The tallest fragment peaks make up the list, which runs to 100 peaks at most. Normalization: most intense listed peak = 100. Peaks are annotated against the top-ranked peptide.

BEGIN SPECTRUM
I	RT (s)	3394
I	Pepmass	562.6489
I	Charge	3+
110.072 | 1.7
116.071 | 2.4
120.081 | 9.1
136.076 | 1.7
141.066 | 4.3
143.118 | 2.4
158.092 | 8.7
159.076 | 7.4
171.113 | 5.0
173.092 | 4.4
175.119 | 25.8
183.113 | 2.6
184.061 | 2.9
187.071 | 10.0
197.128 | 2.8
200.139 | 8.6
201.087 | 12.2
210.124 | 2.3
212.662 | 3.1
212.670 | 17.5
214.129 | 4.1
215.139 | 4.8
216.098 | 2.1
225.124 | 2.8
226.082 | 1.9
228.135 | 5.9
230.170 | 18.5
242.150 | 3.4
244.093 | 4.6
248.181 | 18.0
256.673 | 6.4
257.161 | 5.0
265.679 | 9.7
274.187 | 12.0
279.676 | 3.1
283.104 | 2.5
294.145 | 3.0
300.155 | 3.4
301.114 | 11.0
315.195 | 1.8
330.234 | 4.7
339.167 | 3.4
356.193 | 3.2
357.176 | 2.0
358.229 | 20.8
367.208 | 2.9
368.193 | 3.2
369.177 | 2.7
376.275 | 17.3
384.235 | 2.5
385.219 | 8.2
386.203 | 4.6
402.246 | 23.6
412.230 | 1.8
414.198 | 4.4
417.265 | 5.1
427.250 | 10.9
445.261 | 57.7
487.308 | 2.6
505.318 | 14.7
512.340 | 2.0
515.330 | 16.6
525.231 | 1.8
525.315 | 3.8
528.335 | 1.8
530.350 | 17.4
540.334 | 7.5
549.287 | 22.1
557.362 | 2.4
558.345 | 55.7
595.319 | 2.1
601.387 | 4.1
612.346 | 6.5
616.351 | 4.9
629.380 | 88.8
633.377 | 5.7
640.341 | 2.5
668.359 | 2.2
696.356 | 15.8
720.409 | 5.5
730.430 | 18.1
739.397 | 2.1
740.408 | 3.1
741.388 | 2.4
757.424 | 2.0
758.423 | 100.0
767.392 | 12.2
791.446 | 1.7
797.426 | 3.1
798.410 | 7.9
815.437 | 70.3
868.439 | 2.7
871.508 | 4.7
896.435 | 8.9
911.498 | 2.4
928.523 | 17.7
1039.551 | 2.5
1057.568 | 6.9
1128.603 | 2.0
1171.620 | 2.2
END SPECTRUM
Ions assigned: 175.119 y1+ +R, 274.187 y2+ +V, 402.246 y3+ +Q, 515.330 y4+ +I, 815.437 y7+ +GEN, 1128.603 y10+ +AEL, 358.229 b1+ +(tmt)-Q, 445.261 b2+ +S, 558.345 b3+ +I, 629.380 b4+ +A, 758.423 b5+ +E, 871.508 b6+ +L, 928.523 b7+ +G, 1057.568 b8+ +E, 1171.620 b9+ +N, 158.092 y1-NH3+, 257.161 y2-NH3+, 384.235 y3-H2O+, 385.219 y3-NH3+, 797.426 y7-H2O+, 798.410 y7-NH3+, 427.250 b2-H2O+, 540.334 b3-H2O+, 740.408 b5-H2O+, 911.498 b7-NH3+, 330.234 a1+, 417.265 a2+, 530.350 a3+, 601.387 a4+, 730.430 a5+, 143.118 int LG-CO, 159.076 int GE-CO, 171.113 int LG, 173.092 int AE-CO, 187.071 int GE, 200.139 int NI-CO, 201.087 int AE, 216.098 int EN-CO, 226.082 int EN-H2O, 228.135 int NI, 242.150 int IQ, 244.093 int EN, 283.104 int GEN-H2O, 300.155 int ELG, 301.114 int GEN, 339.167 int ENI-H2O, 356.193 int NIQ, 357.176 int ENI, 414.198 int LGEN, 230.170 intact tag
ID: (tmt)-QSIAELGENIQVR
ID confidence: 99%
Modifications: a TMT 6/10/11-plex tag on the N-terminus | Molecular formula: C69[13C]4H125N20[15N]O24 | Calculated monoisotopic mass: 1684.9311 Da | Precursor mass error: -3.7 ppm | Intensity explained: 73% | Bonds covered: 12 of 12 | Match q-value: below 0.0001 | Observed mass: 1684.925 Da | Order not shown by the fragments: none

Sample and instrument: The sample was prepared from Synechococcus elongatus PCC 7942 = FACHB-805. The proteins had been digested by trypsin.